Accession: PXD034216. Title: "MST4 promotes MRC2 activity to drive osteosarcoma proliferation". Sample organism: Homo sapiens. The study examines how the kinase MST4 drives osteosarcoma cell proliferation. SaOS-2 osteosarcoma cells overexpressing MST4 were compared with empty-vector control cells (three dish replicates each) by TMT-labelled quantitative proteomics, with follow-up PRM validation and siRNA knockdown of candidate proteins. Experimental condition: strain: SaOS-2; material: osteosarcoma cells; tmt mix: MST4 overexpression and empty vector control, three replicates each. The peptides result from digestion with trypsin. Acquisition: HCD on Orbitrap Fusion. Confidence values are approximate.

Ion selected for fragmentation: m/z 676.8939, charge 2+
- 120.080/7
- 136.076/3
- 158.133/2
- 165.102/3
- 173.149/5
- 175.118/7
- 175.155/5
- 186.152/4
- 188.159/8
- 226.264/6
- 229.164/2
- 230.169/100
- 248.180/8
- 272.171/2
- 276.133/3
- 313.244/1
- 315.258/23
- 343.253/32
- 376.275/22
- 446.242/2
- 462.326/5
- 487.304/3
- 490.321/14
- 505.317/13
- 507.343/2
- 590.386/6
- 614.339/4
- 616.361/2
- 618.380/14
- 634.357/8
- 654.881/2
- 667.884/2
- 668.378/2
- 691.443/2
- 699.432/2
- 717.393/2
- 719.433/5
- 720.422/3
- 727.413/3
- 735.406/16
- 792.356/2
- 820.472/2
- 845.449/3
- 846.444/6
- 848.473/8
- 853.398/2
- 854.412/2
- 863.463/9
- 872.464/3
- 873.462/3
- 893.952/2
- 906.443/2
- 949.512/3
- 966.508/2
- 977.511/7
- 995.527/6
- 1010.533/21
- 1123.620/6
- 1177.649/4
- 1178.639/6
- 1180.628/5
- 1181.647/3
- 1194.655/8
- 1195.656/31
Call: (+229.16)-LFQTEEK(+229.16)
Chance of being right: 80%
Other candidates: (+229.16)-IFQTEEK(+229.16) (prob. 15%)
Observed mass: 1351.773 Da
Peaks accounted for, taking the likeliest candidate:
  376.275 y1 +K(+229.16)
  505.317 y2 +E
  634.357 y3 +E
  735.406 y4 +T
  863.463 y5 +Q
  1010.533 y6 +F
  343.253 b1 +(+229.16)-L
  490.321 b2 +F
  618.380 b3 +Q
  719.433 b4 +T
  848.473 b5 +E
  977.511 b6 +E
  487.304 y2-H2O
  717.393 y4-H2O
  845.449 y5-H2O
  846.444 y5-NH3
  315.258 a1
  462.326 a2
  590.386 a3
  820.472 a5
  949.512 a6
  667.884 precursor-H2O^2+
  668.378 precursor-NH3^2+
  276.133 internal-FQ
  120.080 imm F
  230.169 tag ion